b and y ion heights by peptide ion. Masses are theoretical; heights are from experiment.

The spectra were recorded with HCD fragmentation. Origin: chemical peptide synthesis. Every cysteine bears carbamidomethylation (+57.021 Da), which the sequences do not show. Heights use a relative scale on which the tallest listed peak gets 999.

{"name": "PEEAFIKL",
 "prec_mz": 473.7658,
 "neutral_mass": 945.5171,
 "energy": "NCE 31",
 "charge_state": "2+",
 "peaks": [[132.10, 230, "y1"], [227.10, 709, "b2"], [260.20, 999, "y2"], [356.15, 739, "b3"], [373.28, 150, "y3"], [427.18, 789, "b4"], [574.25, 829, "b5"], [591.39, 100, "y5"], [687.33, 190, "b6"], [720.43, 250, "y6"], [849.47, 370, "y7"]]}

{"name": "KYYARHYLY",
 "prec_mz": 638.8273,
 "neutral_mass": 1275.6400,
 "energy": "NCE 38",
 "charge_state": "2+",
 "peaks": [[182.08, 130, "y1"], [292.17, 70, "b2"], [295.17, 70, "y2"], [410.22, 40, "b6++"], [455.23, 30, "b3"], [491.75, 150, "b7++"], [526.27, 80, "b4"], [548.29, 40, "b8++"], [595.29, 70, "y4"], [682.37, 140, "b5"], [751.39, 80, "y5"], [819.43, 130, "b6"], [822.43, 390, "y6"], [982.49, 70, "b7"], [985.49, 999, "y7"], [1148.55, 779, "y8"]]}

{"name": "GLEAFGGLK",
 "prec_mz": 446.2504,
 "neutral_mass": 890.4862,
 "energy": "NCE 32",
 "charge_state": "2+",
 "peaks": [[147.11, 280, "y1"], [171.11, 649, "b2"], [260.20, 170, "y2"], [261.16, 140, "y5++"], [300.16, 140, "b3"], [317.22, 200, "y3"], [371.19, 20, "b4"], [374.24, 619, "y4"], [521.31, 569, "y5"], [575.28, 40, "b6"], [592.35, 719, "y6"], [721.39, 999, "y7"]]}

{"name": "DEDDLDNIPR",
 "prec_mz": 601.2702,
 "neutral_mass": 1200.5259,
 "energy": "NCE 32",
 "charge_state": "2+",
 "peaks": [[175.12, 549, "y1"], [245.08, 669, "b2"], [272.17, 939, "y2"], [360.10, 180, "b3"], [385.26, 200, "y3"], [475.13, 310, "b4"], [499.30, 410, "y4"], [614.33, 789, "y5"], [727.41, 470, "y6"], [842.44, 430, "y7"], [957.46, 999, "y8"]]}

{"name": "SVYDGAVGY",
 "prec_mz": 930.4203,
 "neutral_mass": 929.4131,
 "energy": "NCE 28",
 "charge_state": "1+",
 "peaks": [[182.08, 60, "y1"], [187.11, 194, "b2"], [239.10, 119, "y2"], [338.17, 209, "y3"], [350.17, 89, "b3"], [409.21, 45, "y4"], [465.20, 164, "b4"], [466.23, 60, "y5"], [522.22, 149, "b5"], [581.26, 45, "y6"], [593.26, 999, "b6"], [692.33, 239, "b7"], [744.32, 104, "y7"], [749.35, 75, "b8"]]}

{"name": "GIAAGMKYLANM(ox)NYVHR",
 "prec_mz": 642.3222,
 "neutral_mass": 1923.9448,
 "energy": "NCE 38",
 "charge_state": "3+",
 "peaks": [[171.11, 999, "b2"], [175.12, 809, "y1"], [242.15, 569, "b3"], [312.18, 440, "y2"], [313.19, 40, "b4"], [411.25, 529, "y3"], [418.20, 40, "y6++"], [501.25, 40, "b6"], [574.31, 350, "y4"], [688.35, 539, "y5"], [712.86, 40, "y11++"], [792.41, 130, "b8"], [835.39, 150, "y6"], [949.43, 120, "y7"], [1020.47, 260, "y8"], [1133.55, 160, "y9"], [1296.62, 180, "y10"]]}